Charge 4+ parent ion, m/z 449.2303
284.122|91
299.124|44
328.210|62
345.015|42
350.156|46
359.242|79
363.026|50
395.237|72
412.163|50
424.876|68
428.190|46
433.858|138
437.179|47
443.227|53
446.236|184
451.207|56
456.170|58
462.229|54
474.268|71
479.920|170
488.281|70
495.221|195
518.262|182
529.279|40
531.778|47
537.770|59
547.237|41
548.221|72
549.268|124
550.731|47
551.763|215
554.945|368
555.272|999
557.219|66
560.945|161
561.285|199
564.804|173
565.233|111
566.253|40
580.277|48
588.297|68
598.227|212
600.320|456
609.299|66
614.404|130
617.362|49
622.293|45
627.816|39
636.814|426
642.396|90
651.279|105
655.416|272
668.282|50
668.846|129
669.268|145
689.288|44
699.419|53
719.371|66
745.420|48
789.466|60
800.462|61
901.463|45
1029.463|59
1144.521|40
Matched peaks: {"y3": 359.242, "y12^3": 446.236, "y13^3": 479.920, "y4": 488.281, "y14^3": 518.262, "y9^2": 529.279, "y15^3": 560.945, "y10^2": 564.804, "b11^2": 588.297, "y11^2": 600.320, "y12^2": 668.846, "y13^2": 719.371, "y8": 901.463}
Candidate sequences:
  LQDTHAARPANMEALR - 0.99
Modified residues: none
Elemental formula: C74H124N26O24S
Calculated monoisotopic mass: 1792.9002 Da
Mass error: -4.5 ppm
Matched intensity: 24%
Backbone bonds with an ion: 11 of 15
From protein: Uncharacterized protein (MXAN_5626, Q1D0Q8)
Taxon: Myxococcus xanthus
Neutral mass: 1792.892 Da
Cleavage: one end was not made by the enzyme

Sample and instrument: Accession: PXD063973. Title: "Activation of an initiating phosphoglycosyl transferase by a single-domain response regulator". The sample derives from Myxococcus xanthus DK 1622. Recorded for this sample: strain: DK1622 background; material: cells. Proteolysis: trypsin. Spectra were recorded on Orbitrap Exploris 480 using HCD fragmentation.